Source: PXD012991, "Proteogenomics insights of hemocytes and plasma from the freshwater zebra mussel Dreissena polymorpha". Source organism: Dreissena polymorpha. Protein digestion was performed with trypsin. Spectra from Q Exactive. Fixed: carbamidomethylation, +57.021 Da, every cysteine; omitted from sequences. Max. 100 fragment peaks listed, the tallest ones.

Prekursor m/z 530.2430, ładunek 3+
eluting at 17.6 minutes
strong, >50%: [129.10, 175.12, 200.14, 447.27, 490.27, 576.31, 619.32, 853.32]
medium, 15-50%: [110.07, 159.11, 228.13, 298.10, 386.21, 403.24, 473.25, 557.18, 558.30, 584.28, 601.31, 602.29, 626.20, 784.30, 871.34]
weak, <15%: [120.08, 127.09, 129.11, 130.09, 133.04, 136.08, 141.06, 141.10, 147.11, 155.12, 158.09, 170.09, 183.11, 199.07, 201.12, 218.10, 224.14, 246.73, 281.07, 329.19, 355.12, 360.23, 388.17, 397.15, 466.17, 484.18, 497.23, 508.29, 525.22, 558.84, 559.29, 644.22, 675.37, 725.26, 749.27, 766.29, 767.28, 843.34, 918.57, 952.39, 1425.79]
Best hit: NICHGSDSVESGK[Carbamyl]R (prob. 90%)
Modified residues: carbamylation on K13
Formula: C61H101N23O25S
Monoisotopic mass: 1587.7060 Da
Share of listed intensity explained: 59%
Bond coverage: 9 of 13
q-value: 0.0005
Protein: Nucleoside diphosphate kinase (DPMN_116739, A0A9D4KPC5)
Precursor neutral mass: 1587.707 Da
Order not fixed by the main ion series: N1-I2, G5-D7, G12-K13
Fragment annotation: 619.32 -> y5, 490.27 -> y4, 175.12 -> y1, 200.14 -> a2, 853.32 -> b8-H2O, 602.29 -> y5-NH3, 473.25 -> y4-NH3, 298.10 -> internal CH, 871.34 -> b8, 784.30 -> b7, 386.21 -> y3-NH3, 110.07 -> Imm-H, 403.24 -> y3, 601.31 -> y5-H2O, 228.13 -> b2, 952.39 -> b9-H2O, 525.22 -> b4, 158.09 -> y1-NH3, 388.17 -> b3, 129.11 -> Imm-R, 767.28 -> b7-NH3, 843.34 -> a8, 397.15 -> internal HGSD, 497.23 -> a4, 355.12 -> internal CHG, 329.19 -> y2-NH3, 766.29 -> b7-H2O, 133.04 -> Imm-C(cam)